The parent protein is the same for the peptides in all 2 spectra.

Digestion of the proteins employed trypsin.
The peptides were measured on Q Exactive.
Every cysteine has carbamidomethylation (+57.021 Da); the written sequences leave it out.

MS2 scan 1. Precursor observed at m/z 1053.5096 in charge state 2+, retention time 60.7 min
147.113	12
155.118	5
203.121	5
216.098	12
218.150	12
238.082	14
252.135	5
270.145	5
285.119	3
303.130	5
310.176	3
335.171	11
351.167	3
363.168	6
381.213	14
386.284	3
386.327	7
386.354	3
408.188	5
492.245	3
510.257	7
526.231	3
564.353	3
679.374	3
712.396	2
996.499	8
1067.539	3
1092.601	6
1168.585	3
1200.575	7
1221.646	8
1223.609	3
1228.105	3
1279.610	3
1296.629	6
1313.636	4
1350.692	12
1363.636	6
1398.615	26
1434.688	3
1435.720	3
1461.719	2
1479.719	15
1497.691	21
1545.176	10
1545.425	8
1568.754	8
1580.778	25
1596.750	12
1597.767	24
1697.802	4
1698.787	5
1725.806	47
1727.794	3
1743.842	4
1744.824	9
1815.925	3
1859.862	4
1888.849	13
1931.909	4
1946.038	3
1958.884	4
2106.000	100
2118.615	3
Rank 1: TGGFYTEEEIRDVVEYAK (prob. 0.99)
Peaks accounted for:
* 2106.00 = prec
* 1725.81 = b15
* 1398.62 = b12
* 1580.78 = y13
* 1497.69 = b13
* 1479.72 = y12
* 381.21 = y3
* 1888.85 = b16
* 218.15 = y2
* 147.11 = y1
* 216.10 = b3
* 1350.69 = y11
* 1596.75 = b14
* 335.17 = a4
* 1568.75 = a14
* 1221.65 = y10
* 510.26 = y4
* 1092.60 = y9
* 363.17 = b4
* 1743.84 = y14
* 1697.80 = a15
* 492.25 = y4-H2O
* 526.23 = b5
* 1461.72 = y12-H2O

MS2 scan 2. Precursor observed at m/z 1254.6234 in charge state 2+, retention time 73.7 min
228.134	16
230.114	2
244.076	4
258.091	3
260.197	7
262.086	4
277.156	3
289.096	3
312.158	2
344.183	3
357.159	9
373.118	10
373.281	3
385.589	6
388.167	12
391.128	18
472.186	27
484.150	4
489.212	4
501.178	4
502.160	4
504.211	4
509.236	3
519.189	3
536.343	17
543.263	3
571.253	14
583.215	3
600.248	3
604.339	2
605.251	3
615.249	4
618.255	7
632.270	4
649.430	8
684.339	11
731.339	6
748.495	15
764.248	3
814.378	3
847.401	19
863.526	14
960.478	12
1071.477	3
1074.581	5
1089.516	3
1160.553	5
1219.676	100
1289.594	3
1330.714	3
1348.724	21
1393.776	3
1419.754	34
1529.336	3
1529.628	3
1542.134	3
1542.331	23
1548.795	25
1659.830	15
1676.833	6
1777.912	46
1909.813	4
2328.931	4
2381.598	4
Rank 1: VQCTEITQEAEPCVDVLYLLK (prob. 0.99)
Peaks accounted for:
* 1219.68 = y10
* 1777.91 = y15
* 1419.75 = y12
* 472.19 = b4-NH3
* 1548.80 = y13
* 1348.72 = y11
* 391.13 = int. CTE
* 536.34 = y4
* 228.13 = b2
* 748.50 = y6
* 1659.83 = y14-NH3
* 571.25 = int. PCVDV
* 863.53 = y7
* 388.17 = b3
* 684.34 = int. PCVDVL
* 373.12 = int. CTE-H2O
* 357.16 = int. PCV
* 649.43 = y5
* 260.20 = y2
* 618.26 = b5
* 731.34 = b6
* 262.09 = int. CT
* 504.21 = int. CTEI
* 244.08 = int. CT-H2O
* 489.21 = b4
* 519.19 = int. QCTE
* 600.25 = b5-H2O
* 814.38 = b7-H2O
* 344.18 = int. TEI
* 1529.63 = b13-NH3
* 1330.71 = y11-H2O
* 373.28 = y3
* 258.09 = int. PC
* 1071.48 = b9-H2O
* 289.10 = int. QC
* 277.16 = int. LY
* 230.11 = int. TQ

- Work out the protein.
  beta-N-acetylhexosaminidase (FUT82_07365, A0A0B7GSA8, Treponema phagedenis).

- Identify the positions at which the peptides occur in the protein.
  VQCTEITQEAEPCVDVLYLLK (56-76), TGGFYTEEEIRDVVEYAK (220-237).

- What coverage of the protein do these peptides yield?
  Coverage by residue: 39 of 519 (8%).